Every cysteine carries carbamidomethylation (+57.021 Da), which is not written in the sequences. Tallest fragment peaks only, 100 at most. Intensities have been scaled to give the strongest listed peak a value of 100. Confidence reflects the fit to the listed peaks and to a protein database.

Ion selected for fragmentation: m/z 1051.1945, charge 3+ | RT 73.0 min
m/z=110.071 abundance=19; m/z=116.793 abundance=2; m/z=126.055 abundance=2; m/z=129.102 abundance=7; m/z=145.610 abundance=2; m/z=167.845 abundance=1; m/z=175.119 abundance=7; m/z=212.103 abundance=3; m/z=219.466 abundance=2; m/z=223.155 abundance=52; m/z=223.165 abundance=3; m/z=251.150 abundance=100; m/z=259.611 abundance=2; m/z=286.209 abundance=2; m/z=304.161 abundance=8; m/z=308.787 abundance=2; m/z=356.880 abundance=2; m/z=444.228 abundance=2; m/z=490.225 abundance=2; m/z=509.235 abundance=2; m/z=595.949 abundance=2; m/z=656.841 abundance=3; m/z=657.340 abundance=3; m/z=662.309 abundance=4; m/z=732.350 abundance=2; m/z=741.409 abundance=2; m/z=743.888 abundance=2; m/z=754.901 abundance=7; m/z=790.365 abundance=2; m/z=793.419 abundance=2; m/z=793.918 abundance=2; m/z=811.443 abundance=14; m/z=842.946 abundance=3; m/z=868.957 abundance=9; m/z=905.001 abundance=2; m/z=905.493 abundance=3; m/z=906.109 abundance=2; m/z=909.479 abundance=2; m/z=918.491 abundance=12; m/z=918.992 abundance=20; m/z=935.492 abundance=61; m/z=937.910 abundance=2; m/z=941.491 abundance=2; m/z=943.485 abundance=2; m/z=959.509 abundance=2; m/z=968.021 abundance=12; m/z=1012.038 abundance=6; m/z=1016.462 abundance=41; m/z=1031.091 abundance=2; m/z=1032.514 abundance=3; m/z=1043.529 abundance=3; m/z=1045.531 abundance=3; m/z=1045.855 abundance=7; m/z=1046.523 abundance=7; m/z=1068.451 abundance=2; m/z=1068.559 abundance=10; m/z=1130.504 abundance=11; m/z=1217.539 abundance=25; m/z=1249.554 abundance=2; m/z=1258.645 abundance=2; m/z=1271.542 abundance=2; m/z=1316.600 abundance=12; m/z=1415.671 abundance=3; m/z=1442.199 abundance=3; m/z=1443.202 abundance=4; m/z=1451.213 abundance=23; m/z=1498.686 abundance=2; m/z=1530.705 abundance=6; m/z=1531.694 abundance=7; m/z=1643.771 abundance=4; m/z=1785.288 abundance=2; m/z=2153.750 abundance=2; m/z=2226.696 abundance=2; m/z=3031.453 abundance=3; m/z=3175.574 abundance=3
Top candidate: HLPNLQTHKENPVLDVVSNPEQTAGEER
How sure: almost certain, 99%
Modified residues: none; Formula: C134H215N41O47; Calculated monoisotopic mass: 3150.5694 Da; Matched intensity: 70%; Bonds covered: 15 of 27; From protein: TP53-binding protein 1 (TP53BP1, Q12888); Measured neutral mass: 3150.562 Da
Annotation:
175.119	y1
304.161	y2
490.225	y4
662.309	y6
790.365	y7
1016.462	y9
1130.504	y10
1217.539	y11
1316.600	y12
1415.671	y13
1530.705	y14
1643.771	y15
1451.213	y26++
251.150	b2
941.491	b8
656.841	b11++
754.901	b13++
811.443	b14++
868.957	b15++
918.491	b16++
968.021	b17++
1068.559	b19++
1442.199	y26-H2O++
909.479	b16-H2O++
959.509	b17-NH3++
223.155	a2
212.103	PN internal
110.071	immonium H
657.340	b11++ isotope
918.992	b16++ isotope

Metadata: The sample is from Homo sapiens. Digestion of the proteins employed trypsin. Fragmentation was done with HCD.